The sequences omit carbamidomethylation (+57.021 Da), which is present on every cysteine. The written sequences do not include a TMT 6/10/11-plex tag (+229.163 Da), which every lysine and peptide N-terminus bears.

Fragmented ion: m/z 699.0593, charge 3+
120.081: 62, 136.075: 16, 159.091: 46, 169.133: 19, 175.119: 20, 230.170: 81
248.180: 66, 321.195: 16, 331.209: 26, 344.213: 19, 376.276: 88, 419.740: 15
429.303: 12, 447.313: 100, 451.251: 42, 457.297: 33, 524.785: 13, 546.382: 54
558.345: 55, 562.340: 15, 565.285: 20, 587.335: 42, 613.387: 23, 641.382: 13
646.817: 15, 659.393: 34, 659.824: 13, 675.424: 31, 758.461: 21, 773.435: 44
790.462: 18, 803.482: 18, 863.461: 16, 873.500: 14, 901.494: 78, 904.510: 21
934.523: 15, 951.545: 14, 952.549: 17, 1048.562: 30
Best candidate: NLTTNQFLMQEVAK
P(correct): 0.99
Molecular formula: C87[13C]8H157N21[15N]2O27S | Error: +0.6 ppm | Explained intensity: 60% | Backbone bonds with an ion: 13 of 13 | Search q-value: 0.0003 | Protein match: Family with sequence similarity 120 member C (Fam120c, A0A8I6A052) | Precursor neutral mass: 2094.156 Da | Residues whose order the peaks leave open: none
Identified fragments: 376.276 y1; 447.313 y2; 546.382 y3; 675.424 y4; 803.482 y5; 934.523 y6; 344.213 b1; 457.297 b2; 558.345 b3; 659.393 b4; 773.435 b5; 901.494 b6; 1048.562 b7; 641.382 b4-H2O; 429.303 a2; 873.500 a6; 120.081 imm. F; 230.170 intact tag

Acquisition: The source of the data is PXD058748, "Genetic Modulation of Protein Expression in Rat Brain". This sample is of Rattus norvegicus origin. Recorded for this sample: material: whole brain. The proteins had been digested by trypsin. MS2 spectra: HCD, acquired on Orbitrap Fusion.